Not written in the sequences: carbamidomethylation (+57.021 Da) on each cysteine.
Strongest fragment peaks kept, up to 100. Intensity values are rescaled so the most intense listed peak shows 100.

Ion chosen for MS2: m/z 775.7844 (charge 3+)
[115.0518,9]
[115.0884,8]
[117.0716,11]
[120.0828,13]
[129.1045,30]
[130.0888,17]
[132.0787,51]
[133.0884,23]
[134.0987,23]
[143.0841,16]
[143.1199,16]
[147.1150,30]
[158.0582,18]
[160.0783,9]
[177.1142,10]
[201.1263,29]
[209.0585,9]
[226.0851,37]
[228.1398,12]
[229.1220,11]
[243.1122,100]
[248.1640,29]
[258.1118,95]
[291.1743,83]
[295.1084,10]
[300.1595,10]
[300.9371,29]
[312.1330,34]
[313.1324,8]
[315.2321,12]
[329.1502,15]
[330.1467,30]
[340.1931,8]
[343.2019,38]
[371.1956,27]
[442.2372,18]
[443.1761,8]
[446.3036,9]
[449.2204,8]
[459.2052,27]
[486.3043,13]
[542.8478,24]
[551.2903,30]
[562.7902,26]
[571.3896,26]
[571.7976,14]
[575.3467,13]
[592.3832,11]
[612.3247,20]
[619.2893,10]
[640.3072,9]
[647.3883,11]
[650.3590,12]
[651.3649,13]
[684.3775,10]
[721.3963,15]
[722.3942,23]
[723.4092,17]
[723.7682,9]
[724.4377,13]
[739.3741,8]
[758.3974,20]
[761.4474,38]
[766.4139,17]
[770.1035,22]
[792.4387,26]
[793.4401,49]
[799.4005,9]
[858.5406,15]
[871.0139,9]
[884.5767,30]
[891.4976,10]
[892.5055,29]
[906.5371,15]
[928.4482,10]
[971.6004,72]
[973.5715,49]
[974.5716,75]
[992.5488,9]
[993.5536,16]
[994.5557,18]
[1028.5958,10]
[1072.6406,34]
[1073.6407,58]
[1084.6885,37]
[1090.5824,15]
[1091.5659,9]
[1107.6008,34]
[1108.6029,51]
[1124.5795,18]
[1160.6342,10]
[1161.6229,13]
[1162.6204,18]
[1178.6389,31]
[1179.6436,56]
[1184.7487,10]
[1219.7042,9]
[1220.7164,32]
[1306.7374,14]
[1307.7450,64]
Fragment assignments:
| m/z | ion |
|---|---|
| 147.1150 | y1 |
| 248.1640 | y2 |
| 571.3896 | y5 |
| 884.5767 | y8 |
| 971.6004 | y9 |
| 486.3043 | y9++ |
| 1084.6885 | y10 |
| 542.8478 | y10++ |
| 592.3832 | y11++ |
| 871.0139 | y16++ |
| 906.5371 | y17++ |
| 158.0582 | b1 |
| 684.3775 | b6 |
| 799.4005 | b7 |
| 928.4482 | b8 |
| 571.7976 | b10++ |
| 721.3963 | b13++ |
| 129.1045 | y1-H2O |
| 130.0888 | y1-NH3 |
| 1124.5795 | b10-H2O |
| 562.7902 | b10-H2O++ |
| 612.3247 | b11-H2O++ |
| 770.1035 | parent-NH3+++ |
Sequence: (+43.01)-NLDKAVDELTVISGQKPLITK
Estimated confidence: leaning
Could also be: none
Precursor neutral mass: 2324.331 Da

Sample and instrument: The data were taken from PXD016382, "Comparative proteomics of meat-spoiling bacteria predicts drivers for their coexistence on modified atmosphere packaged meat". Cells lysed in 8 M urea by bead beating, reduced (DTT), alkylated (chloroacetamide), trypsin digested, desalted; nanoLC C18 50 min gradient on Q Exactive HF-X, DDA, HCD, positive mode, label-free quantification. Proteolytic enzyme: trypsin. The peptide ions were fragmented by HCD; the mass spectrometer was Q Exactive HF-X.